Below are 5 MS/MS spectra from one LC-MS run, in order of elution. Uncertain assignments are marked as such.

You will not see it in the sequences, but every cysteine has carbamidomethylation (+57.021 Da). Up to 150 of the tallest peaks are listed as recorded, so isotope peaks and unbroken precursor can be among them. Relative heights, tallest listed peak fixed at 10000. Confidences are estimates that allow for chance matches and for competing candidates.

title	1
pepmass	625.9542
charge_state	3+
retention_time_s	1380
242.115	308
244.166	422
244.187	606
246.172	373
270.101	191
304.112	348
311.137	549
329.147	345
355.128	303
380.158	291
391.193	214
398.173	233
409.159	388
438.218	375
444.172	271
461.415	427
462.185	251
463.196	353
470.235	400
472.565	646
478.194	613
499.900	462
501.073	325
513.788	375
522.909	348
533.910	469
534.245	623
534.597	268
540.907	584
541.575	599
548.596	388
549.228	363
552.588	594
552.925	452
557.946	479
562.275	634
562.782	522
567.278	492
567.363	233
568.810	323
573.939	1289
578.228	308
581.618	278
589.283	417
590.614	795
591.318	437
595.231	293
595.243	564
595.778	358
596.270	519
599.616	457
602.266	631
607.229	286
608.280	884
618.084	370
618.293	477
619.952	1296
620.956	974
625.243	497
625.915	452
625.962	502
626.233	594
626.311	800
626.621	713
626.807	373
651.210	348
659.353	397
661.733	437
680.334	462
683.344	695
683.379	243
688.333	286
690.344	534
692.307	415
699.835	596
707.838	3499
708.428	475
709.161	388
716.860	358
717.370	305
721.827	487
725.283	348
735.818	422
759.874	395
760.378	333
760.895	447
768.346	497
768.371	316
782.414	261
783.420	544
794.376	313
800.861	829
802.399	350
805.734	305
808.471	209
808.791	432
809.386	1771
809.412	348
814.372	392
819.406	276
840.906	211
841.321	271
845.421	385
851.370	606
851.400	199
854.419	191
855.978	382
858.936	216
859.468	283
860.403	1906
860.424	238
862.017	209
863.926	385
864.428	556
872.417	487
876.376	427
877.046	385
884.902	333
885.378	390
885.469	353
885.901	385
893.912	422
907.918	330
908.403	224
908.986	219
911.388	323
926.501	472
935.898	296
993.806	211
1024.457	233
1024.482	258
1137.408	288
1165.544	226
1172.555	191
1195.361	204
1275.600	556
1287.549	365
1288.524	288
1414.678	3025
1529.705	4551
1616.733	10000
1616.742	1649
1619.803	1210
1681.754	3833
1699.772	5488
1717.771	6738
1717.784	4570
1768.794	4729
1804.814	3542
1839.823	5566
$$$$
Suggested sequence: ASTSDYQVISDRQT(ph)PK, probability 0.60 / ASTSDYQVIS(ph)DRQTPK, probability 0.30 / ASTSDY(ph)QVISDRQTPK, probability 0.05
Localization is not certain.
Peak assignments under the best match:
- 242.12: b3-18
- 244.17: y2
- 304.11: int. TSD
- 329.15: b4-18
- 444.17: b5-18
- 462.19: b5
- 562.28: y9^2+
- 562.78: y9^2+ 13C
- 607.23: b6-18
- 619.95: prec-18^3+
- 692.31: y5-17
- 707.84: y11^2+
- 759.87: y13-98^2+
- 760.38: y13-98^2+ 13C
- 893.91: y15-18^2+
- 911.39: y7
- 926.50: y8-98
- 1024.48: y8
- 1414.68: y11
- 1529.71: y12
- 1616.73: y13
- 1619.80: y14-98
- 1699.77: y14-18
- 1717.78: y14
- 1804.81: y15

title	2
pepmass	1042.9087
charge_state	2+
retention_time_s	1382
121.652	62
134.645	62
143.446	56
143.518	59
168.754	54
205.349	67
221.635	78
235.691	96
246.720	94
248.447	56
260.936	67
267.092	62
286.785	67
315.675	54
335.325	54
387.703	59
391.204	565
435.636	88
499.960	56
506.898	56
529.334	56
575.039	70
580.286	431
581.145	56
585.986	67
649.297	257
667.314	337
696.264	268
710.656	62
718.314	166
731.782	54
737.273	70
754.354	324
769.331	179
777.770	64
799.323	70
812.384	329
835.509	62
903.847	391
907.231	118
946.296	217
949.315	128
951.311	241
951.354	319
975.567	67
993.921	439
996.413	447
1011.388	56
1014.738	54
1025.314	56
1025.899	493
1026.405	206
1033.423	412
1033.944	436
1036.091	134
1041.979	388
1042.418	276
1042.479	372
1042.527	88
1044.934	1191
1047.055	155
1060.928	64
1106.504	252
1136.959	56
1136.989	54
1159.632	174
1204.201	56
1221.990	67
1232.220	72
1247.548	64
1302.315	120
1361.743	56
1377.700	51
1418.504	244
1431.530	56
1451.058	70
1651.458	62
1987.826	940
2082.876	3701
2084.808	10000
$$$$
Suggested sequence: LATMYSSGS(ph)PEGGSDSSESR, probability 0.15 / LATMYSSGSPEGGSDSS(ph)ESR, probability 0.10 / LATMYSSGSPEGGSDSSES(ph)R, probability 0.10 / LATMYSSGSPEGGSDS(ph)SESR, probability 0.10
Localization is not certain.
Peak assignments under the best match:
- 580.29: b5
- 649.30: b6-18
- 667.31: b6
- 754.35: b7
- 993.92: prec-98^2+
- 1106.50: b11-98
- 1418.50: y14
- 2084.81: prec

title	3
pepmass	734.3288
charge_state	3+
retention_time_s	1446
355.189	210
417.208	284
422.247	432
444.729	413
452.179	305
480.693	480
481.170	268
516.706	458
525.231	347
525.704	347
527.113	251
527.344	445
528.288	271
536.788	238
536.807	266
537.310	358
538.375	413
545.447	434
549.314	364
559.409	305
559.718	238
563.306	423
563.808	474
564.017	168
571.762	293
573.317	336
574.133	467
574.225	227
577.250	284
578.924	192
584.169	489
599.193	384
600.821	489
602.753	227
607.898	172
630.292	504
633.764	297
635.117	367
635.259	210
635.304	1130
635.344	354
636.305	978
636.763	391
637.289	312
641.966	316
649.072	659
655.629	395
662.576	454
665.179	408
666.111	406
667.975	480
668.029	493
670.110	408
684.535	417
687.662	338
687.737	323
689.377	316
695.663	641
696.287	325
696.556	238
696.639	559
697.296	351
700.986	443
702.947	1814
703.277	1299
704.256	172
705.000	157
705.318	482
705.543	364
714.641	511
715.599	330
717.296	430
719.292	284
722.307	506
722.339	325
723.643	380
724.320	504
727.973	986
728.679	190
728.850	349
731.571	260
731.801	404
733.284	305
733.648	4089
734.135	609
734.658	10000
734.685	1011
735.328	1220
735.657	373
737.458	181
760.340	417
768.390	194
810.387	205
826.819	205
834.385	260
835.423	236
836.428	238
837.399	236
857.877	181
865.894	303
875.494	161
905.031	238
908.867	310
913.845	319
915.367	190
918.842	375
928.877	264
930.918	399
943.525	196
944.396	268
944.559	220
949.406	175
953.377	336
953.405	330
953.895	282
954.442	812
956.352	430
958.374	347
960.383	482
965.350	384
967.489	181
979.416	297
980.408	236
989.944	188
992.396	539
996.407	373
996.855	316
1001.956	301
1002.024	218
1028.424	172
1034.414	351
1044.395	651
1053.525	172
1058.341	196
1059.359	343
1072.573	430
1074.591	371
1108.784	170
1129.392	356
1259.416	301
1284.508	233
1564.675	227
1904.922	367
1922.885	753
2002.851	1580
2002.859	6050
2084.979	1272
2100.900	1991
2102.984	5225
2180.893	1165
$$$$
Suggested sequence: TPPPRPSPLEAGS(ph)DGCEEPK, probability 0.98
Peak assignments:
- 452.18: y8-98^2+
- 480.69: y9-98^2+
- 528.29: b10-17^2+
- 536.79: b10^2+
- 549.31: b5
- 563.31: b11-18^2+
- 563.81: b11-17^2+
- 600.82: b12^2+
- 635.34: b13-98^2+
- 719.29: y6
- 826.82: y15^2+
- 865.89: b17-98^2+
- 943.53: b9
- 944.40: y17-18^2+
- 953.41: y17^2+
- 960.38: y9-98
- 979.42: b18^2+
- 1058.34: y9
- 1072.57: b10
- 1129.39: y10
- 2002.86: y18

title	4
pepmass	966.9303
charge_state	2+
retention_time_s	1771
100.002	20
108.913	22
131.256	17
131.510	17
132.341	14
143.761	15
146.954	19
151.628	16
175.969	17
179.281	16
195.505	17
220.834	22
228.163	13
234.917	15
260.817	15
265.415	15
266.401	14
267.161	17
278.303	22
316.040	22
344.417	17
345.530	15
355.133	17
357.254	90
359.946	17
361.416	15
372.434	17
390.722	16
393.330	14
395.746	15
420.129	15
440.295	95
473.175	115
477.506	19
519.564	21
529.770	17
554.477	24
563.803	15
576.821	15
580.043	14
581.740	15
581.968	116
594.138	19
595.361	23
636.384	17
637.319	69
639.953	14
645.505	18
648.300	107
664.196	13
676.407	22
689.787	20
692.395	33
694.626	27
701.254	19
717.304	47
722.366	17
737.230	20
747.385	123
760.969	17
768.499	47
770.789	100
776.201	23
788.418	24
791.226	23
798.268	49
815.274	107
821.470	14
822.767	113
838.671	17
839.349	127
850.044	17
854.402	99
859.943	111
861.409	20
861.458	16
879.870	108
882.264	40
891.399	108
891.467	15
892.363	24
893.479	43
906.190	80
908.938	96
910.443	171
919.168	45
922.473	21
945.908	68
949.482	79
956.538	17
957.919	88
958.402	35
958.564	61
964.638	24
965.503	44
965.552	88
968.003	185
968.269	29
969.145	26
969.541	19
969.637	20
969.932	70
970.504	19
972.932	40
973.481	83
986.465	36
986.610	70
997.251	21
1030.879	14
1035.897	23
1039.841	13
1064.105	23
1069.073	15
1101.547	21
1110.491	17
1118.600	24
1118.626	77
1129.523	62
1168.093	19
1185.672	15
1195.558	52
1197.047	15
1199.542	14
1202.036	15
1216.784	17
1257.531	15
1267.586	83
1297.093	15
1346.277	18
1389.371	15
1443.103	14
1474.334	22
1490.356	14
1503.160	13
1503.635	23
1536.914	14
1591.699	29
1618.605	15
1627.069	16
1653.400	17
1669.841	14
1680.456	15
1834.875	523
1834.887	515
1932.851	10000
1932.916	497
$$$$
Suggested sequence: GPST(ph)PKS(ph)PGASNFSTLPK, probability 0.35 / GPS(ph)TPKS(ph)PGASNFSTLPK, probability 0.15
Localization is not certain.
Peak assignments under the best match:
- 357.25: y3
- 440.30: y4-18
- 692.40: y6
- 717.30: b7-98
- 788.42: y7-18
- 815.27: b7
- 893.48: y8
- 957.92: prec-18^2+
- 958.40: prec-17^2+
- 1101.55: y11-17
- 1118.60: y11
- 1267.59: y12-18
- 1591.70: b16-98
- 1932.85: prec

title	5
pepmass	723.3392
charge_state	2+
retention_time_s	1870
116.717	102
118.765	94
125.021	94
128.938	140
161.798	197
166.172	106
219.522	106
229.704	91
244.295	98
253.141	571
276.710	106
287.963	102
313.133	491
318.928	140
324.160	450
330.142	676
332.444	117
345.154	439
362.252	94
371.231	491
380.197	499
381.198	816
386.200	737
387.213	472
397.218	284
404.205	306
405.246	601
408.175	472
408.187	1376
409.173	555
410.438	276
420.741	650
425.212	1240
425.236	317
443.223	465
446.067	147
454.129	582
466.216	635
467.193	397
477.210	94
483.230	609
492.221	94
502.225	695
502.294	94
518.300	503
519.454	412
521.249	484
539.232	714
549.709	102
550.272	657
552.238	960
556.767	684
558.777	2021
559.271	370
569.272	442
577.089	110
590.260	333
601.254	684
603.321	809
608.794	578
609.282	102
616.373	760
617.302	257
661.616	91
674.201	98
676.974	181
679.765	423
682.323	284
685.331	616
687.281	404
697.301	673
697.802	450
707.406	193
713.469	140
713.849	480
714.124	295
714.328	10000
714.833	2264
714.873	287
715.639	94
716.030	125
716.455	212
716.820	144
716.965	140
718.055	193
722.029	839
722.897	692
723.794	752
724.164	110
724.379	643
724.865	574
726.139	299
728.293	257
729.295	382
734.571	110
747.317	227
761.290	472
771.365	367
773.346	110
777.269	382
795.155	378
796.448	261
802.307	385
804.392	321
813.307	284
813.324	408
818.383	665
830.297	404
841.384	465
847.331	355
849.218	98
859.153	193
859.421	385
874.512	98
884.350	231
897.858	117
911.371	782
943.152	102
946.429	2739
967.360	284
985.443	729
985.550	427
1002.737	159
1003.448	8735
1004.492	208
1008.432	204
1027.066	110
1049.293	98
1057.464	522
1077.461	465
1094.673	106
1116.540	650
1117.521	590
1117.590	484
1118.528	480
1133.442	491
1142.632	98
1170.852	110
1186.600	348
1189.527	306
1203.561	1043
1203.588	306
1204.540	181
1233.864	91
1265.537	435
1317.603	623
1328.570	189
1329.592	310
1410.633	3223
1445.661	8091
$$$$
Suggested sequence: QNSIGSY(ph)VLQEK, probability 0.99
Peak assignments:
- 330.14: b3
- 386.20: y3-18
- 425.21: b4-18
- 443.22: b4
- 502.23: y8^2+
- 558.78: y9^2+
- 569.27: b6-18
- 616.37: y5
- 714.33: prec-18^2+
- 714.83: prec-18^2+ 13C
- 802.31: a7
- 830.30: b7
- 841.38: y6-18
- 911.37: b8-18
- 946.43: y7
- 985.44: y8-18
- 1003.45: y8
- 1116.54: y9
- 1203.56: y10
- 1317.60: y11
- 1445.66: prec

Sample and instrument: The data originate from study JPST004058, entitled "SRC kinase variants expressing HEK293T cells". Sample species: Homo sapiens. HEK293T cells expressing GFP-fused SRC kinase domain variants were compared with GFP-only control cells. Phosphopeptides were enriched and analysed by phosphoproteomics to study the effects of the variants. The sample: strain: HEK293T; material: cell lysate; extract: TiO2 phosphopeptide enrichment. The proteins were cleaved with trypsin.